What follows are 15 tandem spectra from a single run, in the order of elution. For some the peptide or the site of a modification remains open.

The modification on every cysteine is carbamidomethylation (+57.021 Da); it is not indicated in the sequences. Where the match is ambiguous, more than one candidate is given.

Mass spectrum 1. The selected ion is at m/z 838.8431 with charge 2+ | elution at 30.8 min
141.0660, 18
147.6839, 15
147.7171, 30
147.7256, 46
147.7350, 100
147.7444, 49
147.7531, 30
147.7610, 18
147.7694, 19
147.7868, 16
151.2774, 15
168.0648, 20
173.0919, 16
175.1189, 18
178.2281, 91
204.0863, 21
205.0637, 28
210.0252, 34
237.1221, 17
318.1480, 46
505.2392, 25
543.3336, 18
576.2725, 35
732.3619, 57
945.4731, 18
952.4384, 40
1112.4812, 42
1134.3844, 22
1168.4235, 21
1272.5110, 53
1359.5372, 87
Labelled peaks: 175.1189 y1 +R, 505.2392 y4 +SNE, 576.2725 y5 +A, 732.3619 y7 +GV, 952.4384 y9 +GY, 1112.4812 y10 +C, 1272.5110 y11 +C, 1359.5372 y12 +S, 205.0637 b2 +M(ox)G, 318.1480 b3 +L, 141.0660 b2-CH4SO
Possible sequences:
  M(ox)GLSCCGYGVASNER (near certain, 99%)
Molecular formula: C65H105N21O25S3; Mass error: -2.2 ppm; Protein match: Uncharacterized protein (CGI_10014776, K1PX29); Protein positions: 81-95; Neutral mass: 1675.672 Da

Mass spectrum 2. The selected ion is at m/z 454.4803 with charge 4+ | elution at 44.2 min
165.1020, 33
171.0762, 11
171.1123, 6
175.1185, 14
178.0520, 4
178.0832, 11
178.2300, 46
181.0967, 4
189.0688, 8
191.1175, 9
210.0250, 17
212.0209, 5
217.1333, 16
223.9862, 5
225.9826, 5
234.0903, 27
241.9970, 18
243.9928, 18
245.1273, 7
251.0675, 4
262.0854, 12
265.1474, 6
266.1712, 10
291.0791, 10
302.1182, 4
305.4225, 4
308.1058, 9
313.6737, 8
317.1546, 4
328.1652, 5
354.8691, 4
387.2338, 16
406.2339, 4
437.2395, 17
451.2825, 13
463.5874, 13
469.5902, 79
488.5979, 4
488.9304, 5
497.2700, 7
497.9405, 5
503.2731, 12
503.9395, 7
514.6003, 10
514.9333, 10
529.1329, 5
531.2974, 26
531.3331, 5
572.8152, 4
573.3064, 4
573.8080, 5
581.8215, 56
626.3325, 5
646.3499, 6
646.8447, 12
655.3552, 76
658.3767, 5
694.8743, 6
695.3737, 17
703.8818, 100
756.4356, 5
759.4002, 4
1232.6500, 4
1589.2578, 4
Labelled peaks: 175.1185 y1 +R, 531.3331 y4 +SLR, 266.1712 y4^2, 387.2338 y6^2 +LE, 451.2825 y7^2 +K, 531.2974 y8^2 +C, 581.8215 y9^2 +T, 655.3552 y10^2 +F, 437.2395 y10^3, 703.8818 y11^2 +P, 469.5902 y11^3, 503.2731 y12^3 +T, 308.1058 b2 +FC, 756.4356 y6-NH3, 572.8152 y9-H2O^2, 573.3064 y9-NH3^2, 646.3499 y10-H2O^2, 646.8447 y10-NH3^2, 694.8743 y11-H2O^2, 695.3737 y11-NH3^2, 217.1333 internal PF-CO, 234.0903 internal CT-CO, 245.1273 internal PF, 262.0854 internal CT, 573.8080 y9-NH3^2 M+1
Possible sequences:
  FCTPFTCKLESLRR (near certain, 99%)
Molecular formula: C79H127N23O22S2; Mass error: -2.6 ppm; Neutral mass: 1813.892 Da

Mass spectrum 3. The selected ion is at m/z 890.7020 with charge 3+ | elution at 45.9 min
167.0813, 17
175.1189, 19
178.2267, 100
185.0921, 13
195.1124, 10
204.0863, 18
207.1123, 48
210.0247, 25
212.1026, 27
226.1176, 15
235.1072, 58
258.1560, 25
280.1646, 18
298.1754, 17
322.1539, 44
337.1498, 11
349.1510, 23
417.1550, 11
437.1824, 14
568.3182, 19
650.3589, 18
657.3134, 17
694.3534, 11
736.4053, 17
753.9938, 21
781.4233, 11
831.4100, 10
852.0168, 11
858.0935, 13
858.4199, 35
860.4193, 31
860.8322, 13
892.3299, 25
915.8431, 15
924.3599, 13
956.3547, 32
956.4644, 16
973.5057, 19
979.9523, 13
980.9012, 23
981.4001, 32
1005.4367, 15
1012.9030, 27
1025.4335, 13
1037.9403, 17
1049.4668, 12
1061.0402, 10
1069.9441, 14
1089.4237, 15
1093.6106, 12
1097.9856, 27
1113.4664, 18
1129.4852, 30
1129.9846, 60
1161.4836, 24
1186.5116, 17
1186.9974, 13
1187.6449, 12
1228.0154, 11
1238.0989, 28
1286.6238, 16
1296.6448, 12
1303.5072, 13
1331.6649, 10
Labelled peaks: 175.1189 y1 +R, 322.1539 y2 +M(ox), 437.1824 y3 +D, 1089.4237 y8, 892.3299 y13^2, 956.3547 y14^2 +Q, 1012.9030 y15^2 +L, 1161.4836 y18^2 +PSL, 235.1072 b2 +YA, 349.1510 b3 +N, 258.1560 y2-CH4SO, 1025.4335 y8-CH4SO, 1303.5072 y10-CH4SO, 924.3599 y14-CH4SO^2, 980.9012 y15-CH4SO^2, 1129.4852 y18-CH4SO^2, 207.1123 a2, 280.1646 internal PSL-H2O, 298.1754 internal PSL, 417.1550 internal QCQ, 981.4001 y15-CH4SO^2 M+1, 1129.9846 y18-CH4SO^2 M+1
Possible sequences:
  YANPSLLQCQQMM(ox)GCCFKDM(ox)R (toss-up, 45%)
  YANPSLLQCQQM(ox)MGCCFKDM(ox)R (toss-up, 40%)
The fragments leave the site open.
Neutral mass: 2669.084 Da

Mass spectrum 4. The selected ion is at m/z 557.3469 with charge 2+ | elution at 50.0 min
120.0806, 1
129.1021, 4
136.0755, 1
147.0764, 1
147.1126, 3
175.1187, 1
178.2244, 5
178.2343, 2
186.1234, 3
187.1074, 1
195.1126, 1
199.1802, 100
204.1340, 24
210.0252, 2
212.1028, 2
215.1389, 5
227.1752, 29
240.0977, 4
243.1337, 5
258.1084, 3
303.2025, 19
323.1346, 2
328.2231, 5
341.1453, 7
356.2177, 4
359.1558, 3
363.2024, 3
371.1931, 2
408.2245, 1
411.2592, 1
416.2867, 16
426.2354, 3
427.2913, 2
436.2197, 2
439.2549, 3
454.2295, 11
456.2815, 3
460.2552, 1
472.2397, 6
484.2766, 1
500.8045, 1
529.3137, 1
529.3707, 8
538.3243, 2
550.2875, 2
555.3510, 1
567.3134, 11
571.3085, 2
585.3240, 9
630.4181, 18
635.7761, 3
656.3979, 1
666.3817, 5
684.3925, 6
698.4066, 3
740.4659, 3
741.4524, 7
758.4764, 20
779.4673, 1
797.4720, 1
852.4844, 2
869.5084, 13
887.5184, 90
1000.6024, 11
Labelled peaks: 147.1126 y1 +K, 204.1340 y2 +G, 303.2025 y3 +V, 416.2867 y4 +L, 529.3707 y5 +L, 630.4181 y6 +T, 758.4764 y7 +Q, 887.5184 y8 +E, 1000.6024 y9 +I, 500.8045 y9^2, 227.1752 b2 +LI, 356.2177 b3 +E, 484.2766 b4 +Q, 585.3240 b5 +T, 698.4066 b6 +L, 129.1021 y1-H2O, 186.1234 y2-H2O, 187.1074 y2-NH3, 740.4659 y7-H2O, 741.4524 y7-NH3, 869.5084 y8-H2O, 567.3134 b5-H2O, 199.1802 a2, 328.2231 a3, 456.2815 a4, 215.1389 internal TL, 240.0977 internal EQ-H2O, 243.1337 internal IE, 258.1084 internal EQ, 341.1453 internal EQT-H2O, 359.1558 internal EQT, 371.1931 internal IEQ, 427.2913 internal TLLV, 472.2397 internal IEQT
Possible sequences:
  LIEQTLLVGK (near certain, 99%)
Molecular formula: C51H92N12O15; Mass error: -1.1 ppm; Neutral mass: 1112.679 Da

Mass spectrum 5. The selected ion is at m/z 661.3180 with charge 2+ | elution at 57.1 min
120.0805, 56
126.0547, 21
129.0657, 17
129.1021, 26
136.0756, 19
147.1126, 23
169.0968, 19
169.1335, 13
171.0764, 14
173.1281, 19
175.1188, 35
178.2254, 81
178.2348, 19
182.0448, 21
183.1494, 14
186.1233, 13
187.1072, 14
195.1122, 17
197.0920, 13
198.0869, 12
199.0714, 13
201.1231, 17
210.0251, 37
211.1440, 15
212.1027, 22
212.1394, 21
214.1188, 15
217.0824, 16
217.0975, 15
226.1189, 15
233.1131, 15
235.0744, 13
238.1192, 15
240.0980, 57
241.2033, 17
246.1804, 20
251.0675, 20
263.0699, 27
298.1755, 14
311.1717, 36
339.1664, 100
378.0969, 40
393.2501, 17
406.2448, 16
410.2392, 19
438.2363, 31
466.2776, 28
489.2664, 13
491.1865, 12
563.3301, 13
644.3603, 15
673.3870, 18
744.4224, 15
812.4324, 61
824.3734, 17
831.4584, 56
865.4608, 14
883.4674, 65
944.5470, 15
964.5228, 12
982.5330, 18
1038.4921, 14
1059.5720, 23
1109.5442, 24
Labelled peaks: 147.1126 y1 +K, 246.1804 y2 +V, 489.2664 y4 +DQ, 673.3870 y6 +LA, 744.4224 y7 +A, 831.4584 y8 +S, 944.5470 y9 +L, 1059.5720 y10 +D, 263.0699 b2 +DM(ox), 378.0969 b3 +D, 491.1865 b4 +L, 129.1021 y1-H2O, 199.0714 b2-CH4SO, 235.0744 a2
Possible sequences:
  DM(ox)DLSALADQVK (near certain, 99%)
Molecular formula: C54H92N14O22S; Mass error: -1.3 ppm; Neutral mass: 1320.621 Da

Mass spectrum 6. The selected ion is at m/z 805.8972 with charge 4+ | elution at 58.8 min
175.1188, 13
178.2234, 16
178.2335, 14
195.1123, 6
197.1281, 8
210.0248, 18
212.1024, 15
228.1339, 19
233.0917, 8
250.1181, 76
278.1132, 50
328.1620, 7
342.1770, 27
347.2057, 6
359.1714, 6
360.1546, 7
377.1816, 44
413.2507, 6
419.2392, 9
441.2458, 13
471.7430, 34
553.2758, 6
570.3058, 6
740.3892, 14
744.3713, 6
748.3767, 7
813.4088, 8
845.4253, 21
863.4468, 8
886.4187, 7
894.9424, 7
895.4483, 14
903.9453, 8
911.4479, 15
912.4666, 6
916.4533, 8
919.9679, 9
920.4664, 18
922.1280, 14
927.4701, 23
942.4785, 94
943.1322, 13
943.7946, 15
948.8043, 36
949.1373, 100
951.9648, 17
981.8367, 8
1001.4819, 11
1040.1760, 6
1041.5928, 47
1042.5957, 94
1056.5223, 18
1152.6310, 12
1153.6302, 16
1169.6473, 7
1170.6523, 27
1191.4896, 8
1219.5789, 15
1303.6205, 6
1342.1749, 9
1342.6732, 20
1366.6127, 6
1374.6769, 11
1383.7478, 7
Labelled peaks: 175.1188 y1 +R, 419.2392 y3 +PF, 748.3767 y6 +SNQ, 845.4253 y7 +P, 942.4785 y8 +P, 471.7430 y8^2, 1056.5223 y9 +N, 1219.5789 y10 +Y, 1366.6127 y11 +M(ox), 916.4533 y23^3, 948.8043 y24^3 +P, 278.1132 b2 +NY, 377.1816 b3 +V, 359.1714 b3-H2O, 360.1546 b3-NH3, 553.2758 b5-H2O, 250.1181 a2, 949.1373 y24^3 M+1
Possible sequences:
  NYVPPSFQRPLKGQQNM(ox)YNPPSNQPFR (very likely, 90%)
Molecular formula: C144H214N42O41S; Mass error: -2.3 ppm; Protein match: Uncharacterized protein (A0A8W8L3U2); Protein positions: 183-209; Neutral mass: 3219.560 Da

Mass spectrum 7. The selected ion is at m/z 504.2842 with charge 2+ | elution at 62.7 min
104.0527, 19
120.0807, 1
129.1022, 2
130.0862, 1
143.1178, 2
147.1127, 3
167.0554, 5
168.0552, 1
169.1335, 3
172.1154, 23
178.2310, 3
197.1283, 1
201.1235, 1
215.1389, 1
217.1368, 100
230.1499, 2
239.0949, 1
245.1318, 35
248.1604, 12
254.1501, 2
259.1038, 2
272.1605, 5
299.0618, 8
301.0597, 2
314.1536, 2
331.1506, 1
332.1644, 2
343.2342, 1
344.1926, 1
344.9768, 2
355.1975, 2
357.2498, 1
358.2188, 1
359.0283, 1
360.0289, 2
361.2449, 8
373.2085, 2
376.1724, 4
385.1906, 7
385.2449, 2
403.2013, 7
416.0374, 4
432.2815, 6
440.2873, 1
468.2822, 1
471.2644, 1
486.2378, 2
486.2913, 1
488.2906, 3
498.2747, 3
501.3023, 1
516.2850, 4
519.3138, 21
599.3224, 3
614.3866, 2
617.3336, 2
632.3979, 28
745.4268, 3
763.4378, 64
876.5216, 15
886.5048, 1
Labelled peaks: 147.1127 y1 +K, 248.1604 y2 +T, 361.2449 y3 +L, 432.2815 y4 +A, 519.3138 y5 +S, 632.3979 y6 +L, 763.4378 y7 +M, 876.5216 y8 +L, 245.1318 b2 +ML, 376.1724 b3 +M, 129.1022 y1-H2O, 130.0862 y1-NH3, 230.1499 y2-H2O, 343.2342 y3-H2O, 501.3023 y5-H2O, 614.3866 y6-H2O, 745.4268 y7-H2O, 217.1368 a2, 197.1283 internal LT-H2O, 201.1235 internal LS, 215.1389 internal LT, 254.1501 internal LSA-H2O, 272.1605 internal LSA, 314.1536 internal MLS-H2O, 332.1644 internal MLS, 358.2188 internal LML, 373.2085 internal SALT, 385.2449 internal LSAL, 403.2013 internal MLSA, 104.0527 M immonium
Possible sequences:
  MLMLSALTK (near certain, 99%)
Molecular formula: C44H82N10O12S2; Mass error: -1.6 ppm; Protein match: Uncharacterized protein (CGI_10007243, K1QDT3); Protein positions: 84-92; Neutral mass: 1006.554 Da

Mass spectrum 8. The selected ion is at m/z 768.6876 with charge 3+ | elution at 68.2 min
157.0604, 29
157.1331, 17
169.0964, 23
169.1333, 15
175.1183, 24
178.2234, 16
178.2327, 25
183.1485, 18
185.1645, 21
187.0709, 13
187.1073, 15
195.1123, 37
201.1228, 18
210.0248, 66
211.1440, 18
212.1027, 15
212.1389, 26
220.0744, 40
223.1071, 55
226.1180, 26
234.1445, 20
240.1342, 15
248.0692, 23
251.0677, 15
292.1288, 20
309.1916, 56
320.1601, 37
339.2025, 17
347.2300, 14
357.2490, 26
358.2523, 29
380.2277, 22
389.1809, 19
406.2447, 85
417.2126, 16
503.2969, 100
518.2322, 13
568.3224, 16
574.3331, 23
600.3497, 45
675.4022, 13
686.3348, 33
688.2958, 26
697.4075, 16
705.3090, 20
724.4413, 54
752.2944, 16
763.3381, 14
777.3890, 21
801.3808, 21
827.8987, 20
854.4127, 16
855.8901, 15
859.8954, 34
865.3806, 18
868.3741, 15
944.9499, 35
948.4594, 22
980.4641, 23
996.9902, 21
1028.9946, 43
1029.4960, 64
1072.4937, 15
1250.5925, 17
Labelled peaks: 234.1445 y2 +SK, 347.2300 y3 +L, 675.4022 y6 +SLQ, 859.8954 y14^2, 944.9499 y16^2 +GI, 980.4641 y17^2 +A, 1028.9946 y18^2 +P, 686.3348 y18^3, 248.0692 b2 +CS, 827.8987 y14-CH4SO^2, 996.9902 y18-CH4SO^2, 220.0744 a2, 1029.4960 y18^2 M+1
Possible sequences:
  CSPAGIGCCLKDYM(ox)SLQLSK (very likely, 90%)
Molecular formula: C95H158N26O32S4; Mass error: -0.4 ppm; Protein match: Uncharacterized protein (A0A8W8L0A8); Protein positions: 135-154; Neutral mass: 2303.041 Da

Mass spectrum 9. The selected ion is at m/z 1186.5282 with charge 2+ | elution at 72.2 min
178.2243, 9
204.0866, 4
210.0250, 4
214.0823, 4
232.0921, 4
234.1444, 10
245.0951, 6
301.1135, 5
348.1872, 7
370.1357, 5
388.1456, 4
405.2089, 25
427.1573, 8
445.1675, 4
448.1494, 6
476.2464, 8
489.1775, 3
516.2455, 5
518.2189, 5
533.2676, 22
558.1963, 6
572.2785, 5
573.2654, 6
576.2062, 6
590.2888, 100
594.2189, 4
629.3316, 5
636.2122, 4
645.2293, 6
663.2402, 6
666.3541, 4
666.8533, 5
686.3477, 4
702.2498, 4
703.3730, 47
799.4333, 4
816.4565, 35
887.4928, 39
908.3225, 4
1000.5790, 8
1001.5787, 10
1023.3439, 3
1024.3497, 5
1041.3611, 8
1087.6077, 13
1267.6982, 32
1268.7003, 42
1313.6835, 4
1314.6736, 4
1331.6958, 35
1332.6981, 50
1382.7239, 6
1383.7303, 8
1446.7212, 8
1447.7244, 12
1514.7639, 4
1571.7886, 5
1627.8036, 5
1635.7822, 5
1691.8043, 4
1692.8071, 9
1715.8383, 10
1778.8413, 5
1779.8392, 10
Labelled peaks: 234.1444 y2 +SK, 348.1872 y3 +N, 405.2089 y4 +G, 476.2464 y5 +A, 533.2676 y6 +G, 590.2888 y7 +G, 703.3730 y8 +L, 816.4565 y9 +L, 887.4928 y10 +A, 1000.5790 y11 +L, 1087.6077 y12 +S, 1331.6958 y14 +PM(ox), 666.3541 y14^2, 1446.7212 y15 +D, 1691.8043 y18 +GGM, 1778.8413 y19 +S, 594.2189 b7, 1041.3611 b12, 516.2455 y6-NH3, 572.2785 y7-H2O, 573.2654 y7-NH3, 686.3477 y8-NH3, 799.4333 y9-NH3, 1267.6982 y14-CH4SO, 1313.6835 y14-H2O, 1314.6736 y14-NH3, 1382.7239 y15-CH4SO, 1627.8036 y18-CH4SO, 576.2062 b7-H2O, 663.2402 b8-H2O, 908.3225 b11-H2O, 1023.3439 b12-H2O, 214.0823 internal SSG-H2O, 232.0921 internal SSG, 245.0951 internal PM(ox), 629.3316 internal PM(ox)SLAL, 666.8533 y14^2 M+1, 1001.5787 y11 M+1, 1268.7003 y14-CH4SO M+1, 1332.6981 y14 M+1, 1383.7303 y15-CH4SO M+1, 1447.7244 y15 M+1, 1692.8071 y18 M+1, 1779.8392 y19 M+1
Possible sequences:
  GSASSGM(ox)SGGMDPM(ox)SLALLGGAGNSK (near certain, 98%)
Molecular formula: C93H158N28O38S3; Mass error: -1.5 ppm; Neutral mass: 2371.042 Da

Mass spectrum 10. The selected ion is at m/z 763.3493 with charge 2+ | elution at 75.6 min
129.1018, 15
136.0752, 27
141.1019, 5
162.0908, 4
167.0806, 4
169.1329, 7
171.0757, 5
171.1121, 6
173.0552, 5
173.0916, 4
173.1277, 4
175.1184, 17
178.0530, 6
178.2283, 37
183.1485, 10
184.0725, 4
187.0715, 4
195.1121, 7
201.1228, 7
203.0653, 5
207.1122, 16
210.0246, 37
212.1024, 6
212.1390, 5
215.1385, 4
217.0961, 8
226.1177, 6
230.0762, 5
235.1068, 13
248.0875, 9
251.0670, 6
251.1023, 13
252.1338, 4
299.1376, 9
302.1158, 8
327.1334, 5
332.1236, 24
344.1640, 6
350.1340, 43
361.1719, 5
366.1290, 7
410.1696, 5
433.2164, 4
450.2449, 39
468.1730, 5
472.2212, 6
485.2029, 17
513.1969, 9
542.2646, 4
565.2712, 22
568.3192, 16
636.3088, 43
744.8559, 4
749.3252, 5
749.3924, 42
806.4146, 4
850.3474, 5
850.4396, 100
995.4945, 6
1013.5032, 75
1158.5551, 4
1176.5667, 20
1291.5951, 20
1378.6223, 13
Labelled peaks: 175.1184 y1 +R, 450.2449 y3 +FQ, 565.2712 y4 +D, 636.3088 y5 +A, 749.3924 y6 +L, 850.4396 y7 +T, 1013.5032 y8 +Y, 1176.5667 y9 +Y, 1291.5951 y10 +D, 1378.6223 y11 +S, 235.1068 b2 +FS, 350.1340 b3 +D, 513.1969 b4 +Y, 433.2164 y3-NH3, 995.4945 y8-H2O, 1158.5551 y9-H2O, 217.0961 b2-H2O, 332.1236 b3-H2O, 207.1122 a2, 485.2029 a4, 187.0715 internal AD, 203.0653 internal SD, 215.1385 internal TL, 299.1376 internal YY-CO, 327.1334 internal YY, 366.1290 internal SDY, 136.0752 Y immonium
Possible sequences:
  FSDYYTLADFQR (near certain, 99%)
Molecular formula: C71H96N16O22; Mass error: -2.9 ppm; Neutral mass: 1524.684 Da

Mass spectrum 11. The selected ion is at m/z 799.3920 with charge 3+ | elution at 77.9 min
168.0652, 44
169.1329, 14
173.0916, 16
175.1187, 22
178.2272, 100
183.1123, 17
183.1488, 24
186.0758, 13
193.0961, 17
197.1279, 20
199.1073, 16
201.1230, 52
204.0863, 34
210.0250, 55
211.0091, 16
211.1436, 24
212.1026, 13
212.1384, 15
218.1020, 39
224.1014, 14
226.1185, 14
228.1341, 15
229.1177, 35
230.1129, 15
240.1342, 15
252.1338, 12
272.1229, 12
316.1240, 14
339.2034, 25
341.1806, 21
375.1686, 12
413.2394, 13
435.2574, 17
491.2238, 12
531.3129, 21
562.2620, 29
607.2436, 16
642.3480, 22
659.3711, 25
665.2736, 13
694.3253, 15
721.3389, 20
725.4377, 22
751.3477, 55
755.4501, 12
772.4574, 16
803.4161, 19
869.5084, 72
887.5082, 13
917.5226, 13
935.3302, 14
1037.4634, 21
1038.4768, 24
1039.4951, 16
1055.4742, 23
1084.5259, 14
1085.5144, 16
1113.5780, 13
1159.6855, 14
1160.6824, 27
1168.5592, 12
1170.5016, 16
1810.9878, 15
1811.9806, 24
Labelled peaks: 531.3129 y5, 659.3711 y6 +Q, 772.4574 y7 +I, 869.5084 y8 +P, 435.2574 y8^2, 1113.5780 y10 +DE, 1084.5259 y19^2, 229.1177 b2 +EV, 1055.4742 b9, 1168.5592 b10 +I, 642.3480 y6-NH3, 1037.4634 b9-H2O, 201.1230 a2, 272.1229 internal AEA, 339.2034 internal PIQ
Possible sequences:
  EVFLGNHEEIDDEPIQIAEAK (very likely, 90%)
Molecular formula: C105H162N26O38; Mass error: -0.1 ppm; Neutral mass: 2395.154 Da

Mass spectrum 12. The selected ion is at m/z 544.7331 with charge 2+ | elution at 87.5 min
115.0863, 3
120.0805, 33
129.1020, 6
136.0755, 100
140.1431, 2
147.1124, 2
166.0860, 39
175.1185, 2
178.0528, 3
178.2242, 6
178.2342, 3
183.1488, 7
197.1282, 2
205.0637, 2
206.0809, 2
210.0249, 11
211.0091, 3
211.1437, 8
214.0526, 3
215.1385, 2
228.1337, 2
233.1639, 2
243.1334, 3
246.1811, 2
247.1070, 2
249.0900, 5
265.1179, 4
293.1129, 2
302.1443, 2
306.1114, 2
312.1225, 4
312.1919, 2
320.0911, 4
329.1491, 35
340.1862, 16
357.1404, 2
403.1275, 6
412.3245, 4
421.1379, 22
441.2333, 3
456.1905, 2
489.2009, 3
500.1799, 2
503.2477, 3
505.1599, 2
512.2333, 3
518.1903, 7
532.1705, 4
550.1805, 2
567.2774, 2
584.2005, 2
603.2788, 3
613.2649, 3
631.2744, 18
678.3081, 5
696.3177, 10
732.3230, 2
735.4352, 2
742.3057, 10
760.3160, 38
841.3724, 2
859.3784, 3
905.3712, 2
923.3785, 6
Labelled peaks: 166.0860 y1 +F, 329.1491 y2 +Y, 249.0900 b2 +TM(ox), 306.1114 b3 +G, 421.1379 b4 +D, 518.1903 b5 +P, 631.2744 b6 +L, 760.3160 b7 +E, 923.3785 b8 +Y, 357.1404 b4-CH4SO, 403.1275 b4-H2O, 500.1799 b5-H2O, 567.2774 b6-CH4SO, 613.2649 b6-H2O, 696.3177 b7-CH4SO, 742.3057 b7-H2O, 859.3784 b8-CH4SO, 905.3712 b8-H2O, 603.2788 a6, 732.3230 a7, 183.1488 internal PL-CO, 205.0637 internal M(ox)G, 211.1437 internal PL, 215.1385 internal LE-CO, 243.1334 internal LE, 265.1179 internal EY-CO, 293.1129 internal EY, 320.0911 internal M(ox)GD, 340.1862 internal PLE, 503.2477 internal PLEY, 120.0805 F immonium, 136.0755 Y immonium
Possible sequences:
  TM(ox)GDPLEYF (near certain, 99%)
Molecular formula: C49H69N9O17S; Mass error: -1.4 ppm; Protein match: Cystatin-A2 (CGI_10018666, K1RFZ1); Protein positions: 115-123; Neutral mass: 1087.452 Da

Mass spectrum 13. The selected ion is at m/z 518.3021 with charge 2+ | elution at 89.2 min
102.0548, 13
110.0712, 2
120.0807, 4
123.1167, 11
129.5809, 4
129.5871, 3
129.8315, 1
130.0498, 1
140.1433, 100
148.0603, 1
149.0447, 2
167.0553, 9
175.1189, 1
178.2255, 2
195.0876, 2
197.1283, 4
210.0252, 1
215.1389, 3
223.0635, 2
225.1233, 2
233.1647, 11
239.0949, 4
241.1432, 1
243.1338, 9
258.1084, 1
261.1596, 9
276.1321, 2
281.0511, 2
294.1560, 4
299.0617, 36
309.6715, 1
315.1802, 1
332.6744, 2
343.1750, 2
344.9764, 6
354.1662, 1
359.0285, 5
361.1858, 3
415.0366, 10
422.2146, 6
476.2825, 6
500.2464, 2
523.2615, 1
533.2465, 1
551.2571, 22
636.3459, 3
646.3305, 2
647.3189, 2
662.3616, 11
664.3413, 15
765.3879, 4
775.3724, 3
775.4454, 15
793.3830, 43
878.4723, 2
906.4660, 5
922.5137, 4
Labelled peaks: 175.1189 y1 +R, 476.2825 y4 +TSL, 662.3616 y5 +W, 775.4454 y6 +L, 922.5137 y7 +F, 261.1596 b2 +IF, 233.1647 a2, 120.0807 F immonium
Possible sequences:
  IFLWTSLR (very likely, 90%)
Molecular formula: C51H78N12O11; Mass error: -1.6 ppm; Neutral mass: 1034.590 Da

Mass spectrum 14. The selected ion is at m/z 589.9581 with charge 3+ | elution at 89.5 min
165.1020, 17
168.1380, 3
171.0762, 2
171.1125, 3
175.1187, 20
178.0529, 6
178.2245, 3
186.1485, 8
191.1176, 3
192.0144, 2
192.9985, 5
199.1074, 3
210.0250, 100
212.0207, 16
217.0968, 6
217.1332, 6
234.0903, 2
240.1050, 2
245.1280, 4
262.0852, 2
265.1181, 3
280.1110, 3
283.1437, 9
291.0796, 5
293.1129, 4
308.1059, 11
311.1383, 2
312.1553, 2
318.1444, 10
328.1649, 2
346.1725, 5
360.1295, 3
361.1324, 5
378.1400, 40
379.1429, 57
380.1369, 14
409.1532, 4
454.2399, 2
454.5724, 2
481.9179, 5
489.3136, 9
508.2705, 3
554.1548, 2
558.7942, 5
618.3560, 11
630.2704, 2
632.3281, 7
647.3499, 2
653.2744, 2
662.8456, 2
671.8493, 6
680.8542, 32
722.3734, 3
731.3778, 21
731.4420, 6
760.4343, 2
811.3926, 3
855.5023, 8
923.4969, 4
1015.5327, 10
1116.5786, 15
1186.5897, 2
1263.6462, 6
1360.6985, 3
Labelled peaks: 647.3499 y5, 760.4343 y6 +I, 923.4969 y7 +Y, 311.1383 b2 +FY, 283.1437 a2
Possible sequences:
  FYEYEIYIHTVYK (very likely, 90%)
Molecular formula: C88H118N16O23; Mass error: -1.8 ppm; Protein match: NTR domain-containing protein (CGI_10016790, K1R2F2); Protein positions: 26-38; Neutral mass: 1766.852 Da

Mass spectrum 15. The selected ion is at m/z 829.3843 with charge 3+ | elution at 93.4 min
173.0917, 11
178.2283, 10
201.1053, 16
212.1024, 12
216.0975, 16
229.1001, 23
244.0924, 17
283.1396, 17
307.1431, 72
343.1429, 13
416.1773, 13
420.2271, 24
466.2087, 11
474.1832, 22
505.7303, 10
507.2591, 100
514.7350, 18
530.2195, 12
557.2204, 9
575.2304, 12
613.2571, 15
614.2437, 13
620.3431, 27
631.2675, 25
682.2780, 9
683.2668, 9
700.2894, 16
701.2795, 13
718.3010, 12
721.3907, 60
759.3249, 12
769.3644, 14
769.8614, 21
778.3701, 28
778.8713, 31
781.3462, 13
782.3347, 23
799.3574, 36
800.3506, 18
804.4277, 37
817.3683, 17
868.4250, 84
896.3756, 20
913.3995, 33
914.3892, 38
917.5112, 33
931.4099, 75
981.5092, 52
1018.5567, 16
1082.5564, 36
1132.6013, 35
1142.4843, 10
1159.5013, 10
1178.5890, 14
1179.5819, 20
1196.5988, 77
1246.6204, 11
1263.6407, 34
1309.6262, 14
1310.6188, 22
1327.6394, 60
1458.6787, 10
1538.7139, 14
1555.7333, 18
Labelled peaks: 307.1431 y2 +CK, 420.2271 y3 +L, 507.2591 y4 +S, 620.3431 y5 +L, 721.3907 y6 +T, 868.4250 y7 +M(ox), 981.5092 y8 +L, 1082.5564 y9 +T, 1196.5988 y10 +N, 1327.6394 y11 +M, 1458.6787 y12 +M, 1555.7333 y13 +P, 778.3701 y13^2, 173.0917 b2 +AT, 416.1773 b4 +QD, 530.2195 b5 +N, 631.2675 b6 +T, 718.3010 b7 +S, 817.3683 b8 +V, 931.4099 b9 +N, 1159.5013 b11 +PM, 804.4277 y7-CH4SO, 917.5112 y8-CH4SO, 1018.5567 y9-CH4SO, 1132.6013 y10-CH4SO, 1178.5890 y10-H2O, 1179.5819 y10-NH3, 1263.6407 y11-CH4SO, 1309.6262 y11-H2O, 1310.6188 y11-NH3, 1538.7139 y13-NH3, 769.3644 y13-H2O^2, 769.8614 y13-NH3^2, 283.1396 b3-H2O, 613.2571 b6-H2O, 614.2437 b6-NH3, 700.2894 b7-H2O, 701.2795 b7-NH3, 799.3574 b8-H2O, 913.3995 b9-H2O, 914.3892 b9-NH3, 1142.4843 b11-NH3, 201.1053 internal PM-CO, 212.1024 internal NP, 216.0975 internal NT, 229.1001 internal PM, 244.0924 internal QD, 343.1429 internal NPM, 474.1832 internal NPMM, 575.2304 internal PMMNT, 778.8713 y13^2 M+1
Possible sequences:
  ATQDNTSVNPMMNTLM(ox)TLSLCK (near certain, 99%)
Molecular formula: C100H172N28O37S4; Mass error: -0.4 ppm; Neutral mass: 2485.131 Da

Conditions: The sample was sourced from Magallana hongkongensis. Larval shell proteins resuspended in 8 M urea, reduced with TCEP, alkylated with iodoacetamide, quenched with DTT, trypsin digested, C18 desalted; nanoLC (Ultimate 3000) with Orbitrap Fusion Lumos MS/MS. Peptides were generated by digestion with trypsin. These are HCD spectra acquired on Orbitrap Fusion Lumos.